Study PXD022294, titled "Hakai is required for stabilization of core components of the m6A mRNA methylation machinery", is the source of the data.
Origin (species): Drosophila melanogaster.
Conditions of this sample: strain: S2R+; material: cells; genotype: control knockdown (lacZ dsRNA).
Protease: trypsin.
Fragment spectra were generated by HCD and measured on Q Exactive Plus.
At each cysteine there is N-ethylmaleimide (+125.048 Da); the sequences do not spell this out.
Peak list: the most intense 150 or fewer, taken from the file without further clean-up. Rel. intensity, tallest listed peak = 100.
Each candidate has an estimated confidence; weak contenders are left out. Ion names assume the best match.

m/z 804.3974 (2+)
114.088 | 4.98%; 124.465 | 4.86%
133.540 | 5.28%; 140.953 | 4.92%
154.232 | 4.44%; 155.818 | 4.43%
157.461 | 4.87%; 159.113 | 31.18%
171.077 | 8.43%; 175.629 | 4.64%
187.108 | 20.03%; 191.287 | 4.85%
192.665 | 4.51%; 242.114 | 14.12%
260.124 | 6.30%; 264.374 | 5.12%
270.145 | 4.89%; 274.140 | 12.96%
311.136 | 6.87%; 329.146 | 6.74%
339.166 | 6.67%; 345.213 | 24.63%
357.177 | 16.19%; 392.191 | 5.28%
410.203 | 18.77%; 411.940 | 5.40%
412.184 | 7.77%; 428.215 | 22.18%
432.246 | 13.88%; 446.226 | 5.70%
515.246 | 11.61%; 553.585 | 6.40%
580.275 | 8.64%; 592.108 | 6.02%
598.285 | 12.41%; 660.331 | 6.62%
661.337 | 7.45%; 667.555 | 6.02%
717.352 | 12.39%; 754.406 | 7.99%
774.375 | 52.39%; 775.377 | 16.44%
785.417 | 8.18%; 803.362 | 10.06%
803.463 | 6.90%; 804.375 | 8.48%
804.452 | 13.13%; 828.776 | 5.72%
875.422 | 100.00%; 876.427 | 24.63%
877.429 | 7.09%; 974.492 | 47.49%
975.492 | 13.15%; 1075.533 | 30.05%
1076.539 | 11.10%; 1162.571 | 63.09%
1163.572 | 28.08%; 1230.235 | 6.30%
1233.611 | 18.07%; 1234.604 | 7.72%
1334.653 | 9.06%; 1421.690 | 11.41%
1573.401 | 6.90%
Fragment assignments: y3 +PTK = 345.213, y4 +S = 432.246, y6 +NN = 660.331, y7 +G = 717.352, y8 +G = 774.375, y9 +T = 875.422, y10 +V = 974.492, y11 +T = 1075.533, y12 +S = 1162.571, y13 +A = 1233.611, y14 +T = 1334.653, y15 +S = 1421.690, b2 +SV = 187.108, b3 +S = 274.140, b5 +TA = 446.226, b4-H2O = 357.177, b5-H2O = 428.215, b6-H2O = 515.246, a2 = 159.113, internal-STA-H2O = 242.114, internal-STA = 260.124, y8 iso1 = 775.377, y9 iso1 = 876.427, y9 iso2 = 877.429, y10 iso1 = 975.492, y11 iso1 = 1076.539, y12 iso1 = 1163.572, y13 iso1 = 1234.604
Proposed peptides:
1. SVSTASTVTGGNNSPTK | confident
Modified residues: none | Chemical formula: C64H110N20O28 | Share of listed intensity explained: 72% | Backbone bonds with an ion: 12 of 16